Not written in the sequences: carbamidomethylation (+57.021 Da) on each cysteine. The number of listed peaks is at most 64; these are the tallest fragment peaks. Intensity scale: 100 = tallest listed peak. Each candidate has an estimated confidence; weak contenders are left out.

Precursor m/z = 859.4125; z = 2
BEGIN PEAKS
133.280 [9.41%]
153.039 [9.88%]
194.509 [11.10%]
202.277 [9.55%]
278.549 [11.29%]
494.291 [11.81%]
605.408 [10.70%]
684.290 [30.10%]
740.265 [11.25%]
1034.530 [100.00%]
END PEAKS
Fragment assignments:
684.290,b5
1034.530,y9
Candidates:
* YNDKYPADYADRVK (60%)

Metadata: Biological source: Nitrososphaera viennensis EN76. Sample conditions: strain: EN76; material: cells; treatment: copper limitation (TETA chelator); time: 13 days; extract: TRIzol protein extract. Proteins were proteolysed with trypsin. MS used: Q Exactive Plus. Fragments with a clear isotope pattern were recalculated as singly charged ions.